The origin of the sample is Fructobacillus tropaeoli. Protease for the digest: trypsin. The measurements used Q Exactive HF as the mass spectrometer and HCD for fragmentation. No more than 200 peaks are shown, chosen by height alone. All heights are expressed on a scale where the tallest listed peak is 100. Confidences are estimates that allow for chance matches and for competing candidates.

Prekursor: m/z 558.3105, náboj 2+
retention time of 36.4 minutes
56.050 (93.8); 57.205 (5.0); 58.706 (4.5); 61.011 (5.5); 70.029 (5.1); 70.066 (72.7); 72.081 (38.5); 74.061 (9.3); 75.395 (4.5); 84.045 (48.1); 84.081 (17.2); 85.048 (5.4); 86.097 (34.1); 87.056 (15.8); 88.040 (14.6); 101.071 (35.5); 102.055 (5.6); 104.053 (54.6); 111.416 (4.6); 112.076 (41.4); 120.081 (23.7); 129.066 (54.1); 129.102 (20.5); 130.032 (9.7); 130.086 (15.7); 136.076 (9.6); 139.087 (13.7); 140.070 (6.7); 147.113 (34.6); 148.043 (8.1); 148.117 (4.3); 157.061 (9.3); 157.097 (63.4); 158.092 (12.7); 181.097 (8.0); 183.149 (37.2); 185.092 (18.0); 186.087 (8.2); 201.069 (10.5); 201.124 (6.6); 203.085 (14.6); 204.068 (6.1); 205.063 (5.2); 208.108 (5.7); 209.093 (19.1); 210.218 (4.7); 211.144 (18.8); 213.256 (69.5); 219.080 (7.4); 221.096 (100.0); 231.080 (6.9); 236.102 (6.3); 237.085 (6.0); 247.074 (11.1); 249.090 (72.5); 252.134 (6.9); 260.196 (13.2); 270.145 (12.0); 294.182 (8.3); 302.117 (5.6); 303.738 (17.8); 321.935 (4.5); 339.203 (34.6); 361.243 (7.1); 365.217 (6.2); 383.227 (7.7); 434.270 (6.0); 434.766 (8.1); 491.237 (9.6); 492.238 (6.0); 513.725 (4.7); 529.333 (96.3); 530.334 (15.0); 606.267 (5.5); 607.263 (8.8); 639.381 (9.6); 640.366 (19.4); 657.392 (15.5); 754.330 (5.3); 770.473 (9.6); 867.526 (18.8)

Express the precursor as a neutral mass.
The value is 1114.606 Da, the product of (m/z − 1.00728) and 2.

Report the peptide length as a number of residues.
It has 10 residues.

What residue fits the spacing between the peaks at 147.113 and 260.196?
A gap of 113.083 fits leucine or isoleucine (L/I), residue mass 113.084.

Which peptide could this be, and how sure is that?
1. M[Oxidation]TPLQPATLK [very strong, 99%]

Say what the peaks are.
147.113 y1 | 260.196 y2 | 361.243 y3 | 529.333 y5 | 657.392 y6 | 770.473 y7 | 867.526 y8 | 434.270 y8 2+ | 249.090 b2 | 129.102 y1-H2O | 130.086 y1-NH3 | 639.381 y6-H2O | 640.366 y6-NH3 | 185.092 b2-CH4SO | 231.080 b2-H2O | 221.096 a2 | 252.134 int(PAT-H2O) | 270.145 int(PAT) | 339.203 int(PLQ) | 383.227 int(PATL) | 70.066 imm(P) | 74.061 imm(T) | 84.045 imm(Q-NH3) | 84.081 imm(K-NH3) | 86.097 imm(L/I) | 101.071 imm(Q) | 104.053 imm(M) | 85.048 imm(Q-NH3) M+1 | 148.117 y1 M+1 | 530.334 y5 M+1